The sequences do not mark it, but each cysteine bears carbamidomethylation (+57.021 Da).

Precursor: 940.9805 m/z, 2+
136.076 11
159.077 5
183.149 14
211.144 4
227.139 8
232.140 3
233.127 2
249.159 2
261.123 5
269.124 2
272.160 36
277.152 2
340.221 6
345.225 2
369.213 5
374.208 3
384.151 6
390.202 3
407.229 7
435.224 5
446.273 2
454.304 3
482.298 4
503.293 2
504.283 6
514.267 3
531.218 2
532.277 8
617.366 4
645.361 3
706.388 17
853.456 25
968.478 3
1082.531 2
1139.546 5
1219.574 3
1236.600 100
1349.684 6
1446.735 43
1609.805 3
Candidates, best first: {"TGLYPIPGNDFPYTLGR": "99%"}
Modified residues: none; Formula: C88H129N21O25; Calculated monoisotopic mass: 1879.9468 Da; Mass error: -0.2 ppm; Intensity explained: 91%; Backbone bonds with an ion: 13 of 16; Neutral mass: 1879.946 Da
What each peak is: 1236.600 -> y11 | 1446.735 -> y13 | 272.160 -> b3 | 853.456 -> y7 | 706.388 -> y6 | 183.149 -> internal PI-CO | 136.076 -> immonium Y | 532.277 -> b5 | 407.229 -> a4 | 384.151 -> internal PGND | 1349.684 -> y12 | 504.283 -> a5 | 435.224 -> b4 | 261.123 -> internal YP | 1139.546 -> y10 | 159.077 -> b2 | 211.144 -> internal PI | 617.366 -> a6 | 645.361 -> b6 | 1609.805 -> y14 | 232.140 -> y2 | 1219.574 -> y11-NH3 | 374.208 -> internal LYP | 514.267 -> b5-H2O | 968.478 -> y8 | 531.218 -> internal PGNDF | 233.127 -> internal YP-CO | 1082.531 -> y9 | 269.124 -> internal PGN | 446.273 -> y4 | 345.225 -> y3

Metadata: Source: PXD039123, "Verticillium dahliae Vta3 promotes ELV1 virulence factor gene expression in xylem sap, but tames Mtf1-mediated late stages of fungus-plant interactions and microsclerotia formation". The analysed material came from Verticillium dahliae JR2. The sample: strain: JR2; material: mycelium; medium: potato dextrose medium; time: 5 days growth; extract: GFP-Trap pull-down eluate. Proteolysis: trypsin. Spectra were acquired on Q Exactive HF. These are deconvoluted peaks, so an ion of higher charge, the precursor included, can appear at its 1+ m/z.